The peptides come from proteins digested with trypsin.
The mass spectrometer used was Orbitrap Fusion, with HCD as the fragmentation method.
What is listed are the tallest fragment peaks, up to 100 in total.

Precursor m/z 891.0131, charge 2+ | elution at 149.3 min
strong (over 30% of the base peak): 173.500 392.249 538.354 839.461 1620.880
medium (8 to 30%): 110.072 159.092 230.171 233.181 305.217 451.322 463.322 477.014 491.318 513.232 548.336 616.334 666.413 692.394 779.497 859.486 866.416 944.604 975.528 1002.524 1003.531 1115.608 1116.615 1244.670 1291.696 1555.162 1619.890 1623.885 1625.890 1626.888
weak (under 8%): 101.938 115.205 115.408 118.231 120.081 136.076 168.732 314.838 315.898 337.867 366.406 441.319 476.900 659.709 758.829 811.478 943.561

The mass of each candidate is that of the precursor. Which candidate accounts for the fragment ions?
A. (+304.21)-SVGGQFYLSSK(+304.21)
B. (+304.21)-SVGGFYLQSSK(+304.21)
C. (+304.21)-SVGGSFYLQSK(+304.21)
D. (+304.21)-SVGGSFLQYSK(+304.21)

C, which is (+304.21)-SVGGSFYLQSK(+304.21).

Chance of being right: 99%
Peak assignments: 120.081 = immonium F, 136.076 = immonium Y, 305.217 = whole tag, 392.249 = b1, 451.322 = y1, 463.322 = a2, 491.318 = b2, 538.354 = y2, 548.336 = b3, 666.413 = y3, 692.394 = b5, 779.497 = y4, 839.461 = b6, 1002.524 = b7, 1003.531 = b7 isotope, 1115.608 = b8, 1116.615 = b8 isotope